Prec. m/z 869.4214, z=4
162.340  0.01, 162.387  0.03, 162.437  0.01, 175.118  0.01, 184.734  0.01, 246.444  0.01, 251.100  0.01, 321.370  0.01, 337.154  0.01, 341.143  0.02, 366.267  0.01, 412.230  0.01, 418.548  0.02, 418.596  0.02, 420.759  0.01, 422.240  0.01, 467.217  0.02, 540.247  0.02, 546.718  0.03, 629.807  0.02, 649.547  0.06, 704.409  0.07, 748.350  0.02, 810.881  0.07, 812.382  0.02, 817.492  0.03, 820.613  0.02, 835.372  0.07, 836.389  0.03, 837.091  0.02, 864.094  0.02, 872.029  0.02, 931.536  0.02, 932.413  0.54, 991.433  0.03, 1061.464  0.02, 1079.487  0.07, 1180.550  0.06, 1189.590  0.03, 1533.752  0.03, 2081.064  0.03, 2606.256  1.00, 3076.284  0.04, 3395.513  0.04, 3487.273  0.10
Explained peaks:
- y1 +R, 175.118
- y6, 748.350
- y7 +S, 835.372
- y8 +P, 932.413
- y9 +F, 1079.487
- y9^2+, 540.247
- y10 +T, 1180.550
- b6, 704.409
- b7 +L, 817.492
- b8 +N, 931.536
- b14, 1533.752
- y5-H2O^2+, 337.154
- y9-H2O, 1061.464
- b22-H2O^2+, 1189.590
Peptide call: RIYATVLNTGNNTDGYKEQGVTFPSGEMQQR
Confidence: fairly confident, 90%
Mass error: -2.0 ppm; Matched intensity: 36%; Cleavages seen: 10 of 30; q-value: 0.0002; Measured neutral mass: 3473.656 Da; Order not shown by the fragments: R1-V6, T9-D14, G15-V21, G26-Q30

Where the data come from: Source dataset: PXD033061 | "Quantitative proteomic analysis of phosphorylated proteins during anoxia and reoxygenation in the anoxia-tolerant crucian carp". The specimen is from Carassius carassius. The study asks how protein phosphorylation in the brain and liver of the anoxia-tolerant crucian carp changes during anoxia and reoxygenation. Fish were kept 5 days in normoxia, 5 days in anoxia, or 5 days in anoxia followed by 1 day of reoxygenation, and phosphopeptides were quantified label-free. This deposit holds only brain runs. Experimental condition: material: brain; extract: phosphopeptides (TiO2 enrichment). Protein cleavage by trypsin. Instrument used: Q Exactive.